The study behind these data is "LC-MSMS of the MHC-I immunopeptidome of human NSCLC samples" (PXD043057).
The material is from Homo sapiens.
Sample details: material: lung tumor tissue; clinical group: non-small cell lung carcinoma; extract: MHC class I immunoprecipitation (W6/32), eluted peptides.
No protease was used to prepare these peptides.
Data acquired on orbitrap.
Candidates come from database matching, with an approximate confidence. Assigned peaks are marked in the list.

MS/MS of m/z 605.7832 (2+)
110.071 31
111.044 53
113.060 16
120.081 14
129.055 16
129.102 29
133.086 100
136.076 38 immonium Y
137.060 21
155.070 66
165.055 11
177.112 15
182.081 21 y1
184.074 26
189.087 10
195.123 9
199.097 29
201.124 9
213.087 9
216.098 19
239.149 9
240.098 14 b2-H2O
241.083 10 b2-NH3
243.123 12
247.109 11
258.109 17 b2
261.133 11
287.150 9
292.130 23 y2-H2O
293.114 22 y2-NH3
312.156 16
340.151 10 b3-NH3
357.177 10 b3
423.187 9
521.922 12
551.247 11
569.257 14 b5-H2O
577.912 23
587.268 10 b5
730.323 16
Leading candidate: QEVETVSQQY
Assignment confidence: 0.90
Calculated monoisotopic mass: 1209.5513 Da; Precursor mass error: +0.4 ppm; Intensity explained: 23%; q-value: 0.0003; Protein: Cytoplasmic dynein 1 heavy chain 1 (DYNC1H1, Q14204); Location: 3792-3801; Protein's organism: Homo sapiens; Measured neutral mass: 1209.552 Da